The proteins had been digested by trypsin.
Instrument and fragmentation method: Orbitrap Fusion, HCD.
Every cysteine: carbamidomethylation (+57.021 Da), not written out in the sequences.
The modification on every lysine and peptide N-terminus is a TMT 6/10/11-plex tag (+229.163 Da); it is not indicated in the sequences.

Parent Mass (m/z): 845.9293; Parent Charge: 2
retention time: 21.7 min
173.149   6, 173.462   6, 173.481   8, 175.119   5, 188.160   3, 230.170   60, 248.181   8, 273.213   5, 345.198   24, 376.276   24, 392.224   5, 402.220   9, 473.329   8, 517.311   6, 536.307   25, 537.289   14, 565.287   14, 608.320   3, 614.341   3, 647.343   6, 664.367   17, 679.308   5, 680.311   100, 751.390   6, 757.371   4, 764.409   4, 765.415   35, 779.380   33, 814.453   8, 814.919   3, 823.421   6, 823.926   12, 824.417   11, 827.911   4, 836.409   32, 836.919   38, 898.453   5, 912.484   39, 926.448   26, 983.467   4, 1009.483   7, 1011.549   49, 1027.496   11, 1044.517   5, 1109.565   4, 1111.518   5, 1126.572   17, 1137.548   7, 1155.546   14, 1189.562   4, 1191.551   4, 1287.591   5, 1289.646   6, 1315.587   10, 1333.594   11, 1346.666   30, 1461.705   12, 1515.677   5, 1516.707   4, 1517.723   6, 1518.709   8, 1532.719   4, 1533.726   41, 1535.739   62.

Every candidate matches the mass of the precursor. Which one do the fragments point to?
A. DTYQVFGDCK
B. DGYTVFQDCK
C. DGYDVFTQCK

Candidate C. Matches (b and y ions) = 6 for A, 13 for B and 18 for C.

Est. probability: 99%
Peak assignments: 230.170 (tag ion), 345.198 (b1+), 376.276 (y1+), 402.220 (b2+), 536.307 (y2+), 537.289 (a3+), 565.287 (b3+), 647.343 (y3-NH3+), 664.367 (y3+), 680.311 (b4+), 751.390 (a5+), 765.415 (y4+), 779.380 (b5+), 836.919 (parent-H2O++), 898.453 (a6+), 912.484 (y5+), 926.448 (b6+), 1009.483 (b7-H2O+), 1011.549 (y6+), 1027.496 (b7+), 1126.572 (y7+), 1137.548 (b8-H2O+), 1155.546 (b8+), 1287.591 (a9+), 1289.646 (y8+), 1315.587 (b9+), 1346.666 (y9+)